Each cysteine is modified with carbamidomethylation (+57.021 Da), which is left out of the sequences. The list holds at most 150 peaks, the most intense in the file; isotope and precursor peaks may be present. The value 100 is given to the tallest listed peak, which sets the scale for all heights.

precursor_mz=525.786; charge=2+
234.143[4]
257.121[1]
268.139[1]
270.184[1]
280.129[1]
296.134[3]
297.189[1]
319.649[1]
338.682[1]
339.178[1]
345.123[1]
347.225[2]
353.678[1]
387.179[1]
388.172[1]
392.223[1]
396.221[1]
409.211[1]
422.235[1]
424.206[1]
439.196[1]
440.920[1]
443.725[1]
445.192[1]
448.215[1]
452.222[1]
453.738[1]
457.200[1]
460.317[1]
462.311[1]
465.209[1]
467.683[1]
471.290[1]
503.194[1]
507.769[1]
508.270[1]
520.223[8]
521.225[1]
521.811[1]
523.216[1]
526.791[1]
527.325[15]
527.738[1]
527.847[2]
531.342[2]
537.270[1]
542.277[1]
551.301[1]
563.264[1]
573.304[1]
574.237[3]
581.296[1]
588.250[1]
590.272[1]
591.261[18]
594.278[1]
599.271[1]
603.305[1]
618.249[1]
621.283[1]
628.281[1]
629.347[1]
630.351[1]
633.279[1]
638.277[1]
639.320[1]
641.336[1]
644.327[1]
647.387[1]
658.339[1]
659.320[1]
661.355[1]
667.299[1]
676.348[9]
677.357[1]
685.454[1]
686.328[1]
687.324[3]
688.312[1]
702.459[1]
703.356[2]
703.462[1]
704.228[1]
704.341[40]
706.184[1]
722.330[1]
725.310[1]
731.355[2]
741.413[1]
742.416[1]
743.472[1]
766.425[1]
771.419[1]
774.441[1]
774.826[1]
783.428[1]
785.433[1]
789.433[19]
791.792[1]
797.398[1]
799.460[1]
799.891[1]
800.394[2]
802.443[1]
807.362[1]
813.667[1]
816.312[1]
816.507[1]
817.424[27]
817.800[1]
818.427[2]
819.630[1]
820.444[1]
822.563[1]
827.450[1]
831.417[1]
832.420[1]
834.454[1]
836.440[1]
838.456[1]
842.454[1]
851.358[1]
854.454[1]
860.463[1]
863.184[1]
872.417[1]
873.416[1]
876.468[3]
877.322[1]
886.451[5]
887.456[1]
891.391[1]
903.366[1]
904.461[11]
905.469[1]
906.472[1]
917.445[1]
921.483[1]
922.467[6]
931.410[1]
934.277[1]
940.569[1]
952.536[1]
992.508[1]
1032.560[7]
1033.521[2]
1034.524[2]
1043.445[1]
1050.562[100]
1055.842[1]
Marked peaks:
mz,ion
234.143,y2+ +SK
347.225,y3+ +I
460.317,y4+ +L
531.342,y5+ +A
783.428,y7+ +HD
392.223,y7++
268.139,b2+ +(-17.03)-QR
520.223,b4+ +HD
591.261,b5+ +A
296.134,b5++
704.341,b6+ +L
817.424,b7+ +I
409.211,b7++
904.461,b8+ +S
629.347,y6-NH3+
387.179,b3-H2O+
388.172,b3-NH3+
503.194,b4-NH3+
574.237,b5-NH3+
686.328,b6-H2O+
687.324,b6-NH3+
800.394,b7-NH3+
886.451,b8-H2O+
443.725,b8-H2O++
563.264,a5+
676.348,a6+
789.433,a7+
876.468,a8+
1050.562,precursor+
521.225,b4+ isotope
630.351,y6-NH3+ isotope
677.357,a6+ isotope
818.427,b7+ isotope
887.456,b8-H2O+ isotope
905.469,b8+ isotope
906.472,b8+ 2nd isotope
Peptide call: (-17.03)-QRHDALISK
Match probability: 0.99
PTMs: cyclisation to pyroglutamate on the N-terminus | Molecular formula: C45H75N15O14 | Intensity explained: 74% | Bond coverage: 6 of 8 | Observed mass: 1049.557 Da | Residues the ladder does not order: Q1-R2, H3-D4

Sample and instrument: Proteins were proteolysed with trypsin. The data come from timsTOF Pro.